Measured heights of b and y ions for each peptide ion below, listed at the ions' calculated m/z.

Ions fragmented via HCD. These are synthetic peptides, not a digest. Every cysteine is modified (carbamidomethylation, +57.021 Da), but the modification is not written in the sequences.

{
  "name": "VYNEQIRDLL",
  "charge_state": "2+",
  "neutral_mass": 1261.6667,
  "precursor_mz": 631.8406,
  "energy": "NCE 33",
  "mz_array": [132.102,245.186,263.139,377.182,506.225,509.751,516.314,629.398,634.283,757.457,886.499,1000.542,1018.495,1131.579,1163.605],
  "intensity_array": [5,2,16,5,3,2,20,21,1,24,28,100,12,2,22],
  "label": ["y1","y2","b2","b3","b4","b8++","y4","y5","b5","y6","y7","y8","b8","b9","y9"]
}

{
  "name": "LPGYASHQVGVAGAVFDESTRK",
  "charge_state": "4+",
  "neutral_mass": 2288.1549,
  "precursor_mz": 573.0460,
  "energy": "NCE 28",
  "mz_array": [147.113,211.144,246.150,268.166,310.672,363.682,368.185,404.262,427.711,431.229,441.719,477.246,491.254,491.294,502.266,505.756,521.942,526.772,555.283,555.291,567.629,590.801,590.809,596.639,619.320,620.318,620.336,640.336,654.838,668.846,674.673,693.680,704.373,718.381,726.031,726.357,735.363,782.410,850.939,882.432,894.455,981.500,1109.559,1109.574,1180.596],
  "intensity_array": [6,17,2,3,5,3,7,3,23,4,26,8,5,5,3,4,2,4,22,22,11,25,25,4,17,27,27,6,19,49,10,85,4,34,85,100,30,6,3,24,3,7,5,5,3],
  "label": ["y1","b2","y4++","b3","y5++","b7++","y6++","y3","b8++","b4","y7++","b9++","y8++","y4","b5","b10++","y15+++","y9++","y10++","b11++","y16+++","y11++","b12++","y17+++","b13++","y18+++","y5","y12++","b14++","y13++","y19+++","y20+++","b15++","y14++","y21+++","b7","y6","y15++","y16++","y7","y17++","y8","y10","b11","y11"]
}

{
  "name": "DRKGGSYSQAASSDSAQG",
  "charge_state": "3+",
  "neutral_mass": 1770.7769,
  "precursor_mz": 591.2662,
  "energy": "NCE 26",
  "mz_array": [204.098,272.135,275.135,426.204,490.233,525.752,561.270,604.786,648.302,705.816,749.332,784.850,979.459,1050.496,1121.533],
  "intensity_array": [33,3,2,2,7,19,37,31,12,82,100,62,3,4,4],
  "label": ["y2","b2","y3","b8++","b9++","b10++","b11++","b12++","b13++","b14++","b15++","b16++","b9","b10","b11"]
}

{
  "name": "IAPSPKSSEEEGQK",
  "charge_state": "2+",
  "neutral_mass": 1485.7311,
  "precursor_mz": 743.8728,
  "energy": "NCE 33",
  "mz_array": [185.128,332.193,461.235,559.770,603.286,651.812,687.331,893.385,1021.480,1118.532,1205.564,1302.617],
  "intensity_array": [11,10,8,56,24,100,38,32,9,36,16,18],
  "label": ["b2","y3","y4","y10++","y11++","y12++","y13++","y8","y9","y10","y11","y12"]
}

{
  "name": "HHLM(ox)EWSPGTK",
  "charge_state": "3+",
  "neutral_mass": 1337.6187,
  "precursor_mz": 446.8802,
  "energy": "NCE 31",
  "mz_array": [147.113,194.608,201.621,245.137,248.160,268.126,275.125,305.182,332.647,388.209,402.235,425.687,489.267,535.245,664.287,675.346,804.389,850.366],
  "intensity_array": [25,3,17,4,14,14,55,20,5,39,100,2,56,10,18,13,8,2],
  "label": ["y1","b3++","y4++","y5++","y2","b4++","b2","y3","b5++","b3","y4","b6++","y5","b4","b5","y6","y7","b6"]
}

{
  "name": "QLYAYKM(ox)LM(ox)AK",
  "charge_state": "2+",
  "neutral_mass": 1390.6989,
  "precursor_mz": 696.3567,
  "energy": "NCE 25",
  "mz_array": [147.113,218.150,242.150,405.213,478.269,575.785,625.305,632.327,753.400,916.463,987.500,1150.563],
  "intensity_array": [77,32,93,78,17,100,35,23,54,58,74,76],
  "label": ["y1","y2","b2","b3","y4","y9++","y5","y10++","y6","y7","y8","y9"]
}

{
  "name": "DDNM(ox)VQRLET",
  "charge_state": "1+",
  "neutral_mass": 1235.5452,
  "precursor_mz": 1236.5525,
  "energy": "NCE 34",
  "mz_array": [231.061,345.104,492.139,518.293,591.208,646.352,719.266,745.420,875.368,1006.499,1117.494,1121.526],
  "intensity_array": [9,33,50,27,19,30,7,36,12,100,22,38],
  "label": ["b2","b3","b4","y4","b5","y5","b6","y6","b7","y8","b9","y9"]
}

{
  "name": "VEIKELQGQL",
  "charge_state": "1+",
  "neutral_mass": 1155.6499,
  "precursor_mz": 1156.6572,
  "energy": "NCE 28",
  "mz_array": [229.118,342.202,445.241,470.297,599.340,687.367,712.424,815.462,840.483,897.504,928.546,1025.563],
  "intensity_array": [14,13,11,18,91,7,89,41,100,34,47,83],
  "label": ["b2","b3","y4","b4","b5","y6","b6","y7","b7","b8","y8","b9"]
}